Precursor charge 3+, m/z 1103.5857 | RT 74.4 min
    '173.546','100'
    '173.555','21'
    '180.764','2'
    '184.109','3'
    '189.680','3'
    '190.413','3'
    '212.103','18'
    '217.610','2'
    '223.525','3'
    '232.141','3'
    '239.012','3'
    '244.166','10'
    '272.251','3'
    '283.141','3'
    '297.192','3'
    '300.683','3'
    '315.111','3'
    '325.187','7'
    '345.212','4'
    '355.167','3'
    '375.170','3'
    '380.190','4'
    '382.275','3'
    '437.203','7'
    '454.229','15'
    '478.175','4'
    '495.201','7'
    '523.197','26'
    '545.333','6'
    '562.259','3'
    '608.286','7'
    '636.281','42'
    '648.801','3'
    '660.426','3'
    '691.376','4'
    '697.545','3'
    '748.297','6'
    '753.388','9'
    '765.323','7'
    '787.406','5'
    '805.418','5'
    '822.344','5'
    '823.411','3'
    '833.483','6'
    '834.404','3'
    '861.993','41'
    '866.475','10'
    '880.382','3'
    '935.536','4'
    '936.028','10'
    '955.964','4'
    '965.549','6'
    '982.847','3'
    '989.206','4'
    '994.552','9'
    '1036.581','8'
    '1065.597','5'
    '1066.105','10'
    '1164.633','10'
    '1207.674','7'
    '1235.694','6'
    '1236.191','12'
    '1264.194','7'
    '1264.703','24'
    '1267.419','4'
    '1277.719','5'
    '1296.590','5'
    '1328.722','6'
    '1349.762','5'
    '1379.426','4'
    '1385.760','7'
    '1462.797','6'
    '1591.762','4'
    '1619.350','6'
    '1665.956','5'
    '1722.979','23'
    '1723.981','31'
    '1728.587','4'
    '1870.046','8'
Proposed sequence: C(+57.02)PAPNLEGGPSVFIFPPNIK(+57.02)DVLMISLTPK
Match probability: 20%
Lower-ranked matches: C(+57.02)PAPNLEGGPSVFIFPPNIKDVLM(+57.02)ISLTPK 15%
Precursor neutral mass: 3307.735 Da
Ion assignments (first sequence): int(GGP) 212.103; y2 244.166; int(APN) 283.141; int(PNL) 325.187; y3 345.212; int(PAPN) 380.190; int(PNLE) 454.229; b5-NH3 523.197; y5 545.333; b6-NH3 636.281; int(PSVFIF) 691.376; b7-NH3 765.323; b8-NH3 822.344; y15^2 861.993; y16^2 935.536; y18^2 1065.597; y18^2+i 1066.105; y22^2 1235.694; y22^2+i 1236.191; y23^2 1264.194; y24^2 1328.722; y15 1722.979; y15+i 1723.981; y16 1870.046

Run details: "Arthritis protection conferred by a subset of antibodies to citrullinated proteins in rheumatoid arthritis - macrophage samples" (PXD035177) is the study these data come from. Sample organism: Mus musculus. Sample conditions: material: macrophage protein extract; treatment: LPS stimulation overnight; dose: 500 ng/ml LPS; extract: immunoprecipitation with biotinylated monoclonal antibody. Protease: trypsin. Fragmentation: HCD; instrument: Orbitrap Fusion Lumos.